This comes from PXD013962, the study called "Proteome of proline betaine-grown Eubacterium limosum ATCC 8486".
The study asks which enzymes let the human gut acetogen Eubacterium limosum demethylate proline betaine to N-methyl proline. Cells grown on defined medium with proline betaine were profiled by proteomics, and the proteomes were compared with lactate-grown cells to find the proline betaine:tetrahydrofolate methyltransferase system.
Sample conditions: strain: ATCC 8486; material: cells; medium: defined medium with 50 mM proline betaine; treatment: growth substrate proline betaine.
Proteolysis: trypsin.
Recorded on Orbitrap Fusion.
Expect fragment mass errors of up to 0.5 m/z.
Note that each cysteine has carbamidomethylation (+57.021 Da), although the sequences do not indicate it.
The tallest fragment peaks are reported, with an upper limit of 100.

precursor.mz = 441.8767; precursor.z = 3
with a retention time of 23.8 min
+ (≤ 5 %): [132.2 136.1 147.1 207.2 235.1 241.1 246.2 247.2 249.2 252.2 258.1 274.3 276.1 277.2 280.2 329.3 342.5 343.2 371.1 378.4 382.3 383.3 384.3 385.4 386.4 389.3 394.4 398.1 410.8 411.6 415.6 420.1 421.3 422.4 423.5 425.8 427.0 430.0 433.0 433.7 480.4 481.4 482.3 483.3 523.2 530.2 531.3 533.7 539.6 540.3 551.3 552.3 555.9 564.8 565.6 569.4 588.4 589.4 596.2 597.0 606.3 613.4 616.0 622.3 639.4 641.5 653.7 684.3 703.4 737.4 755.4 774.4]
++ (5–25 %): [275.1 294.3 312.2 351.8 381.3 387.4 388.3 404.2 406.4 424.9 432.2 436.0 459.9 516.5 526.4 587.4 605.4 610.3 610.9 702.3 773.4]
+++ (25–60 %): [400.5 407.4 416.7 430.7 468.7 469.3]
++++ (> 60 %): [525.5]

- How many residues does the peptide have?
  11 residues in total.

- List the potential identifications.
  NCLYADGFHVK (near certain)

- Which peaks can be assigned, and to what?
  y(2) 246.2, y(4) 530.2, y(5) 587.4, y(5)(2+) 294.3, y(6) 702.3, y(7) 773.4, y(7)(2+) 387.4, y(8)(2+) 468.7, y(9)(2+) 525.5, y(10)(2+) 605.4, b(2) 275.1, b(4) 551.3, b(6) 737.4, a(2) 247.2, parent-H2O(3+) 436.0, b(4) iso1 552.3, y(5) iso1 588.4, y(6) iso1 703.4, y(7) iso1 774.4

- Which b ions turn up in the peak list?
  b2, b4 and b6.

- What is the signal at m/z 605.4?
  Identity of m/z 605.4: y(10)(2+) - the last 10 residues (CLYADGFHVK), charge 2+.